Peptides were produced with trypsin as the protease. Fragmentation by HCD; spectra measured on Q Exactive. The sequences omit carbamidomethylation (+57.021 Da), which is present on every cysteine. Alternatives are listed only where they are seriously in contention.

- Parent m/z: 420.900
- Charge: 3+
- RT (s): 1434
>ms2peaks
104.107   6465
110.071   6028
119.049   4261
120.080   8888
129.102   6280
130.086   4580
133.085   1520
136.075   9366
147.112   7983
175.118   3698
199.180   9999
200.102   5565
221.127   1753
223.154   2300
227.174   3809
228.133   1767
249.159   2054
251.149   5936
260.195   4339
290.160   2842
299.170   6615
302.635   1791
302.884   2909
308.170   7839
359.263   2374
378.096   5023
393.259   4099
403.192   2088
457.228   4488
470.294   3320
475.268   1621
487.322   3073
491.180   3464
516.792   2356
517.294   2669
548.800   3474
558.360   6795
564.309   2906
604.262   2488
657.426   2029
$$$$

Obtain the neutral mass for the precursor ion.
1259.678 Da. Working: subtract the proton mass 1.00728 from the m/z, then multiply by 3.

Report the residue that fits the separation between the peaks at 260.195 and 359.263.
Here the gap is 99.068, a match for valine (V) with its residue mass of 99.068.

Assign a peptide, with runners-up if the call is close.
LIDDM(+15.99)VAQVLK
Reliability: confident

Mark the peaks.
| m/z | ion |
|---|---|
| 129.10 | y1-H2O |
| 130.09 | y1-NH3 |
| 147.11 | y1 |
| 199.18 | a2 |
| 227.17 | b2 |
| 260.20 | y2 |
| 299.17 | VAQ internal |
| 359.26 | y3 |
| 378.10 | DDM(+15.99) internal |
| 457.23 | b4 |
| 470.29 | y4-NH3 |
| 487.32 | y4 |
| 491.18 | IDDM(+15.99) internal |
| 558.36 | y5 |
| 604.26 | b5 |
| 657.43 | y6 |

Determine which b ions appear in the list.
b2, b4 and b5.